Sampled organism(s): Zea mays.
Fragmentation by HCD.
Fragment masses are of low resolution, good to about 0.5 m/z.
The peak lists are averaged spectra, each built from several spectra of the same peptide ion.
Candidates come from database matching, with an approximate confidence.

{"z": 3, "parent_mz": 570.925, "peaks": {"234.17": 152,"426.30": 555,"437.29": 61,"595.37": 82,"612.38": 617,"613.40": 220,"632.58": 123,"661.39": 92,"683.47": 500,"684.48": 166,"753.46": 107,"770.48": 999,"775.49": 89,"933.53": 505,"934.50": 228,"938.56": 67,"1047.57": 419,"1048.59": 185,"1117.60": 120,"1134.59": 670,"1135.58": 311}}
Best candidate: ISDNFSNYSAWHNR [confident, 99%]
Elemental formula: C75H103N23O24
Share of listed intensity explained: 93%
Bonds covered: 7 of 13
Annotated peaks:
- y3, 426.30
- y4-NH3, 595.37
- y4, 612.38
- y4+i, 613.40
- y10-H2O²⁺, 632.58
- y5, 683.47
- y5+i, 684.48
- y6-NH3, 753.46
- y6, 770.48
- y7, 933.53
- y7+i, 934.50
- y8, 1047.57
- y8+i, 1048.59
- y9-NH3, 1117.60
- y9, 1134.59
- y9+i, 1135.58